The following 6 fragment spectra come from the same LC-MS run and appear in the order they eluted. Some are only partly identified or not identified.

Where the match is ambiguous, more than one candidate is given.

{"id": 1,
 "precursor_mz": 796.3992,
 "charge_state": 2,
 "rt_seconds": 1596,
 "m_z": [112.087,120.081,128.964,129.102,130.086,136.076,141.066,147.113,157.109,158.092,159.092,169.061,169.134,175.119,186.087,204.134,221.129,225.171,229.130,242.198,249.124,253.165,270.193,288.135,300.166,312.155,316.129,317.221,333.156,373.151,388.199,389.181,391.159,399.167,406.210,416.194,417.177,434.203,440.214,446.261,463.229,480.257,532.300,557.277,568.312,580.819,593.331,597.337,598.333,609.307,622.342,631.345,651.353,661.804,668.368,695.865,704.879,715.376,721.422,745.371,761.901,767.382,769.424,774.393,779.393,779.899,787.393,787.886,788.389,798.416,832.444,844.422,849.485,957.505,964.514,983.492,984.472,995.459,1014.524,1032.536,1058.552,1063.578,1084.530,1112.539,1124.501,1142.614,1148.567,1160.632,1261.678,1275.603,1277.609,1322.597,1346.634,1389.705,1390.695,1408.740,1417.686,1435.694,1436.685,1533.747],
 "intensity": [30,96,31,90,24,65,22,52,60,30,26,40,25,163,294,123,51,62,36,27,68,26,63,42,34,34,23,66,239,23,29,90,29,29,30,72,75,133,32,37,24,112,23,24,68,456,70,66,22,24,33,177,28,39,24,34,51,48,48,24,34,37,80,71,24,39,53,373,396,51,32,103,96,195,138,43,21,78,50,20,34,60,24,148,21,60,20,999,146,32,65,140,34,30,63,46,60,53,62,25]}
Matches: no confident match

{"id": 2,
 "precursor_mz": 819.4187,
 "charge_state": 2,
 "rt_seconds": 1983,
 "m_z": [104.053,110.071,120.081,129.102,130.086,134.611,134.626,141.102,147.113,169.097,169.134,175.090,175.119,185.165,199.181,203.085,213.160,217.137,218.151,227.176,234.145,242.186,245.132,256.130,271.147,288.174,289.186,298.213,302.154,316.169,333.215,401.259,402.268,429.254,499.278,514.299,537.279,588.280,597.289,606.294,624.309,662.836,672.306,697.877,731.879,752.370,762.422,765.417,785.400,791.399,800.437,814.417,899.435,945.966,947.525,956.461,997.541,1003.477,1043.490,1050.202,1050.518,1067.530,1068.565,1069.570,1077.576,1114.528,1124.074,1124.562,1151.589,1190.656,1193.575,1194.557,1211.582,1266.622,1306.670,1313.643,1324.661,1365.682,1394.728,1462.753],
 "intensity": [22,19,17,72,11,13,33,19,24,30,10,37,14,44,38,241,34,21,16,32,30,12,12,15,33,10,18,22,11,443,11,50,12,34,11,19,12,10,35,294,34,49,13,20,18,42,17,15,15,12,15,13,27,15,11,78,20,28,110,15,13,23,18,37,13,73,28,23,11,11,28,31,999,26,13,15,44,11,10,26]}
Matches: unidentified

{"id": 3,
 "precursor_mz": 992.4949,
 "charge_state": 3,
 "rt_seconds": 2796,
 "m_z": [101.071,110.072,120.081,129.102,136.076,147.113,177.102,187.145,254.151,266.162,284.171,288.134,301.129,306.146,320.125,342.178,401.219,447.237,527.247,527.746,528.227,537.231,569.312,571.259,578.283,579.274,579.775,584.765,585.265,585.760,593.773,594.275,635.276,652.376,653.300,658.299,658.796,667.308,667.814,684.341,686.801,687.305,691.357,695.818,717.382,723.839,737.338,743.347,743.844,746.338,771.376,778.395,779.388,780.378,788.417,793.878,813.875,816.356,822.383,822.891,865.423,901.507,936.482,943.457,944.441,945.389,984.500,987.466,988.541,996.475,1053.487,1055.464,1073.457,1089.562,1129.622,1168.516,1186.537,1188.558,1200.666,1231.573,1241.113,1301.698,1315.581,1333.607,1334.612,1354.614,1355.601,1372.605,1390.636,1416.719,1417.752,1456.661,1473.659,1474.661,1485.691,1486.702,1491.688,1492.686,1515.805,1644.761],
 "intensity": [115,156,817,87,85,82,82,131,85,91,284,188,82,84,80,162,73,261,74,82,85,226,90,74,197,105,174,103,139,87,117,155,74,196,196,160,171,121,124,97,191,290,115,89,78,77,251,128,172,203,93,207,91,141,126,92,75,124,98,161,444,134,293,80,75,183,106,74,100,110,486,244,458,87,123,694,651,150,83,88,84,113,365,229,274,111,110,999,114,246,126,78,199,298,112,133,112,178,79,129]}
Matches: none found

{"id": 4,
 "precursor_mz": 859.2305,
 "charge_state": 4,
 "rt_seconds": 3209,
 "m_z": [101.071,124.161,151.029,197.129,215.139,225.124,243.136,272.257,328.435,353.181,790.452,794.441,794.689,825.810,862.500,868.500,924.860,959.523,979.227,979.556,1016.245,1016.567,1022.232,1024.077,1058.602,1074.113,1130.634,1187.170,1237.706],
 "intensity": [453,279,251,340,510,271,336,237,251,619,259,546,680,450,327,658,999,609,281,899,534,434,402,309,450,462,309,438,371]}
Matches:
1. ELQQYGIQTILTKPEELTINTINKYLEIK (strong, 90%)
Fragment ions:
924.860: y24^3
979.556: y25^3 13C
353.181: b3-H2O
959.523: y16^2
215.139: a2
1074.113: y18^2
101.071: immonium Q
1187.170: y20^2
1237.706: y21^2
243.136: b2
1130.634: y19^2
979.227: y25^3
225.124: b2-H2O

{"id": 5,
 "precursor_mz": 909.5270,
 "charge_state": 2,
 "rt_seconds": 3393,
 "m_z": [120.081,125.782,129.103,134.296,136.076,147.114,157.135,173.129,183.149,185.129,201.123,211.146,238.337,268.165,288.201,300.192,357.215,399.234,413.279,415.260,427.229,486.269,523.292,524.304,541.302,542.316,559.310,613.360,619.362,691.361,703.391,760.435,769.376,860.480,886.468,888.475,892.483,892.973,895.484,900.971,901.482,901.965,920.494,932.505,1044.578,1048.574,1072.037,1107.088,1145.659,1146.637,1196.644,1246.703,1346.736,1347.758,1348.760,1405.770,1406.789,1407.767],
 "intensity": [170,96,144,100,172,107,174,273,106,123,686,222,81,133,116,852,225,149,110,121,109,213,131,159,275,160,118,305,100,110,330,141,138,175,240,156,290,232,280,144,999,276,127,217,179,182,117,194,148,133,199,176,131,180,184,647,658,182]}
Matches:
1. TVVLPLFQGFILDDIK (strong, 90%)
Fragment ions:
300.192: b3
201.123: b2
1405.770: y12
703.391: y12^2
173.129: a2
357.215: y3-H2O
486.269: internal PLFQ
1048.574: y9
120.081: immonium F
129.103: y1-H2O
920.494: y8
413.279: b4
147.114: y1

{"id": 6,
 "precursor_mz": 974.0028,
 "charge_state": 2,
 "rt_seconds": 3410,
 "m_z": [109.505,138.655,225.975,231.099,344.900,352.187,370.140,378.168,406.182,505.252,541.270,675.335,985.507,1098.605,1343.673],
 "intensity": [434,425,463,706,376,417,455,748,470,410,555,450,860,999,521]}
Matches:
1. TEFINMLLGLYDNYIK (strong, 85%)
Fragment ions:
1098.605: y9
985.507: y8
378.168: b3
231.099: b2

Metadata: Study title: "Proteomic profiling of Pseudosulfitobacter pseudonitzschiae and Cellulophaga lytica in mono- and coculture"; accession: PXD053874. Species listed for the study: Cellulophaga lytica and Pseudosulfitobacter pseudonitzschiae. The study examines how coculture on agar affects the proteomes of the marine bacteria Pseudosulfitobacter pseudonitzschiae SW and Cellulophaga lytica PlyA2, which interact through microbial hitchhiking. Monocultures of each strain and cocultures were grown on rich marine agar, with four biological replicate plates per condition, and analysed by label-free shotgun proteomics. Conditions of this sample: material: cells from agar colonies; medium: RMAR agar (1.2% agar). The proteins underwent trypsin digestion. Instrument: Orbitrap Exploris 480 (fragmentation by HCD).